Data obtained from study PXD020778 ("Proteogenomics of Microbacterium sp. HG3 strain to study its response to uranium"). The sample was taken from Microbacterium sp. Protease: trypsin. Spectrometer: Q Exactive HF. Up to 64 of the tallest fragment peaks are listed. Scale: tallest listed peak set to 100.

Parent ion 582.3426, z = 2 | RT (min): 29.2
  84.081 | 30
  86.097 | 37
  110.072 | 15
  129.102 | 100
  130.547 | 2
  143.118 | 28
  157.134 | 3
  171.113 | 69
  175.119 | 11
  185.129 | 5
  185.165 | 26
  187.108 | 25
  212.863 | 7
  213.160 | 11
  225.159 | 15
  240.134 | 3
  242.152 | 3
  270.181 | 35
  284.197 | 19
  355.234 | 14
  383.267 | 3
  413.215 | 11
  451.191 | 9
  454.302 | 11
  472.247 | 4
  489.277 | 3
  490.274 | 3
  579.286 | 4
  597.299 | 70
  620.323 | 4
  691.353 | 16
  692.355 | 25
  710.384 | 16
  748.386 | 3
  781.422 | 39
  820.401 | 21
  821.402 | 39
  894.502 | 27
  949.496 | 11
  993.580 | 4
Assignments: 413.215 [y3 +HEK]; 597.299 [y5 +PS]; 710.384 [y6 +I]; 781.422 [y7 +A]; 894.502 [y8 +I]; 993.580 [y9 +V]; 171.113 [b2 +VA]; 270.181 [b3 +V]; 383.267 [b4 +I]; 454.302 [b5 +A]; 129.102 [y1-H2O]; 579.286 [y5-H2O]; 143.118 [a2]; 157.134 [IA-CO internal]; 185.129 [IA internal]; 185.165 [VI-CO internal]; 213.160 [VI internal]; 284.197 [AVI internal]; 355.234 [AVIA internal]; 451.191 [PSHE internal]; 84.081 [immonium K-NH3]; 86.097 [immonium L/I]; 110.072 [immonium H]
Call: VAVIAIPSHEK
Estimated confidence: 99%
Close rivals: nothing close
Chemical formula: C53H90N14O15
Precursor error: -0.3 ppm
Matched intensity: 75%
Residues whose order the peaks leave open: V1-A2, P7-S8, H9-K11
Probable co-eluting peptide: DVKEAMSNLR (2+, m/z 581.80): 175.119 [y1]; 489.277 [y4]; 620.323 [y5]; 691.353 [y6]; 820.401 [y7]